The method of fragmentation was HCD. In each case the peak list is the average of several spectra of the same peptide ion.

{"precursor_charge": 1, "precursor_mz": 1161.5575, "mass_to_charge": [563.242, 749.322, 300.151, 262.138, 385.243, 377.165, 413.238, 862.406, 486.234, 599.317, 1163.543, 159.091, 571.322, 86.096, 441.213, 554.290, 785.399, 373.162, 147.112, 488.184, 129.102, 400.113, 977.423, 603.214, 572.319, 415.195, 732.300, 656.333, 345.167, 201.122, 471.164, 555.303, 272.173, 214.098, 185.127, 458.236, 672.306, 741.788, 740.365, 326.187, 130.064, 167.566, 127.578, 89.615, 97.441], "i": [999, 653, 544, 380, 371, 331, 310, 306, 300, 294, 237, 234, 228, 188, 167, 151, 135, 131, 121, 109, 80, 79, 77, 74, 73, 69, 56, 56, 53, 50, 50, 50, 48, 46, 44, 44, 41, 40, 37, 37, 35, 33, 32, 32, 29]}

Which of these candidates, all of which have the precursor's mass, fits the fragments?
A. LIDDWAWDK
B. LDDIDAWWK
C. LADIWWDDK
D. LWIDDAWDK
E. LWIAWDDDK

C = LADIWWDDK. The b and y ion matches total 2 for A, 1 for B, 12 for C, 5 for D and 7 for E.

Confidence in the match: firm, 99%
What each peak is:
imm(L/I) 86.10
y1-H2O 129.10
y1 147.11
imm(W) 159.09
b2 185.13
y2 262.14
b3 300.15
internal WW-CO 345.17
internal WW 373.16
y3 377.17
a4 385.24
b4 413.24
internal DIW 415.20
internal ADIW 486.23
internal WWD 488.18
y4 563.24
a5 571.32
a5 M+1 572.32
b5 599.32
internal WWDD 603.21
y5-NH3 732.30
y5 749.32
b6 785.40
y6 862.41
y7 977.42